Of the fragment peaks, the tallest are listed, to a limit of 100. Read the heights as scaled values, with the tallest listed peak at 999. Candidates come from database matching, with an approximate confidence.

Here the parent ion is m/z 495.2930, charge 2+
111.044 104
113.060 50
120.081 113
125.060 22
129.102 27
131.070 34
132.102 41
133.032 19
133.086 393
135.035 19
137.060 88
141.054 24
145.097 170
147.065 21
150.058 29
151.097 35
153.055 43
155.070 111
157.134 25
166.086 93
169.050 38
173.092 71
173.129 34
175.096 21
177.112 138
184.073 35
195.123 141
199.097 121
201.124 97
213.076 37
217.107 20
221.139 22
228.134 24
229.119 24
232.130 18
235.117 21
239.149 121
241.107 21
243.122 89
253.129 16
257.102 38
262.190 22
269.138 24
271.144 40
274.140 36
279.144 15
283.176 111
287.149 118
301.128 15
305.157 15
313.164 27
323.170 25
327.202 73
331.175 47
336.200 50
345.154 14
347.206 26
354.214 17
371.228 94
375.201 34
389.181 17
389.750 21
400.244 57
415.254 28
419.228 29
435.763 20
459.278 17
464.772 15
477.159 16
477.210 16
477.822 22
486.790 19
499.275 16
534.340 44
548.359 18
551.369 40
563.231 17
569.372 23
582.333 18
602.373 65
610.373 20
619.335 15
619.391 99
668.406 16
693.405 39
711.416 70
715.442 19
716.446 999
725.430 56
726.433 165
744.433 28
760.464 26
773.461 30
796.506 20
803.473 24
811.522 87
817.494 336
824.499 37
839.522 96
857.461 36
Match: TATPARLLF (firm)
Chemical formula: C46H76N12O12
Theoretical neutral mass: 988.5706 Da
Mass error: +0.9 ppm
Backbone bonds with an ion: 6 of 8
Protein match: Induced myeloid leukemia cell differentiation protein Mcl-1 (MCL1, Q07820)
Location: 90-98
Precursor neutral mass: 988.571 Da
Order not shown by the fragments: T1-A2, R6-L7
Explained peaks: 716.446 is y6, 817.494 is y7, 145.097 is a2, 120.081 is imm. F, 619.391 is y5, 166.086 is y1, 173.092 is b2, 711.416 is b7, 602.373 is y5-NH3, 400.244 is y7-H2O²⁺, 551.369 is PARLL internal, 693.405 is b7-H2O, 824.499 is b8, 274.140 is b3, 347.206 is b7-H2O²⁺, 796.506 is a8, 435.763 is y8-H2O²⁺, 548.359 is y4

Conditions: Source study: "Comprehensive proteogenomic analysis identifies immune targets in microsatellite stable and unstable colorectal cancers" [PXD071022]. The material is from Homo sapiens. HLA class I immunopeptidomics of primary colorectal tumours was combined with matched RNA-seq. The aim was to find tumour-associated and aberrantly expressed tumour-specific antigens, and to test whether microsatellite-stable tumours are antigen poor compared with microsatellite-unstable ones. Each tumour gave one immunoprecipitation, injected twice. Experimental condition: material: primary tumor tissue (colon); clinical group: colorectal adenocarcinoma; extract: HLA class I peptides (W6/32 immunoprecipitation). No protease was added before measurement. The measurements were made on Orbitrap Ascend.